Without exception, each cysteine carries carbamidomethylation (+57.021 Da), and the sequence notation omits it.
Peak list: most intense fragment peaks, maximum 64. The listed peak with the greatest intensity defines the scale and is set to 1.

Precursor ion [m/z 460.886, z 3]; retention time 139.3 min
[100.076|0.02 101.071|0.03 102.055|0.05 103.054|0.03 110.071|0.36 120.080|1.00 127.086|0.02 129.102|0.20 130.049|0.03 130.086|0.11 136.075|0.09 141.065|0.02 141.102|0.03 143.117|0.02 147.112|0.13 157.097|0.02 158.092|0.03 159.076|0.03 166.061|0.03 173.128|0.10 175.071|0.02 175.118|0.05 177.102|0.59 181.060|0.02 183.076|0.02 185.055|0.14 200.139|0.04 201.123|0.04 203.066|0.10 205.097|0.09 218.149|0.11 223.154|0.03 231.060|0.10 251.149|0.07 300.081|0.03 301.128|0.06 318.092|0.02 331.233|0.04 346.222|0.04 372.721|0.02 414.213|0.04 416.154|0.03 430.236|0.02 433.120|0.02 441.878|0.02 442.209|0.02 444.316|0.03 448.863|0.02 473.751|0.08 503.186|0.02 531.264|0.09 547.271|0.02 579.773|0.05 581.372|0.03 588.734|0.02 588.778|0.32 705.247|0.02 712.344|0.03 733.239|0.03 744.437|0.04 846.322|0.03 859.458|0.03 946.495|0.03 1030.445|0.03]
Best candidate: GFDDSDYHLIAK (confidence 99%)
Mods: none
Protein: Major antigen (Bma-lfi-1.2, A0A4E9EQ38)
Position in protein: 280-291
Taxon: Brugia malayi
Residues whose order the peaks leave open: none
Identified fragments:
110.07: H immonium
120.08: F immonium
129.10: y1-H2O
130.09: y1-NH3
136.08: Y immonium
147.11: y1
175.07: int DS-CO
177.10: a2
185.06: int DS-H2O
200.14: y2-H2O
201.12: y2-NH3
203.07: int DS
205.10: b2
218.15: y2
223.15: int HL-CO
231.06: int DD
251.15: int HL
300.08: int DDS-H2O
301.13: int YH
318.09: int DDS
331.23: y3
372.72: y6 2+
414.21: int YHL
416.15: int DYH
430.24: y7 2+
433.12: int DDSD
441.88: y11 3+
442.21: y11 3+ isotope
444.32: y4
473.75: y8 2+
503.19: int SDYH
531.26: y9 2+
579.77: y10-H2O 2+
581.37: y5
588.78: y10 2+
744.44: y6
859.46: y7
946.50: y8

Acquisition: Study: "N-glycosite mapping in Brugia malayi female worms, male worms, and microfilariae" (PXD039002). The analysed material came from Brugia malayi. Conditions of this sample: material: whole worms; time: adult male; treatment: PNGase F deglycosylation in 18O water; extract: total tryptic peptides (no enrichment). Proteins were digested with trypsin. Measured on Q Exactive.